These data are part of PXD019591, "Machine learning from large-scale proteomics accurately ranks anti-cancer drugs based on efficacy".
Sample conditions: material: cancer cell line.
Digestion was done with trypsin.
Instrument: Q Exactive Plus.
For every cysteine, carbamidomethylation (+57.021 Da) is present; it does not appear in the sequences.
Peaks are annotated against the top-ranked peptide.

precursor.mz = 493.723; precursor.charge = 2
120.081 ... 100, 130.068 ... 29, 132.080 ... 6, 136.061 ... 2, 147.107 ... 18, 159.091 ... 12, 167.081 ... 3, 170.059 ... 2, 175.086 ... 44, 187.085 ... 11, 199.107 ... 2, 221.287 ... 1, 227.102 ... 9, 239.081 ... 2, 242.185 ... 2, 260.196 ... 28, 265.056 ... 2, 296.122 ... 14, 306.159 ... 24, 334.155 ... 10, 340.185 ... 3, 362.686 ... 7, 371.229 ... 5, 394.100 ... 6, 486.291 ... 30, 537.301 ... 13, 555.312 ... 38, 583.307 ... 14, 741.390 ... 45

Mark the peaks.
120.08 = imm F, 741.39 = y6-H3PO4, 555.31 = y5-H3PO4, 486.29 = y4, 260.20 = y2, 306.16 = a2, 159.09 = imm W, 334.16 = b2, 227.10 = internal-PE, 394.10 = internal-S(ph)PE, 371.23 = y3-H2O, 340.19 = internal-PEL, 265.06 = internal-S(ph)P, 199.11 = internal-PE-CO, 242.19 = y2-H2O

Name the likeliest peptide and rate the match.
FWS(ph)PELK, 0.99

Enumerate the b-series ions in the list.
b2.

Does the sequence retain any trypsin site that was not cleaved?
Count: 0.

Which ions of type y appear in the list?
y2 and y4.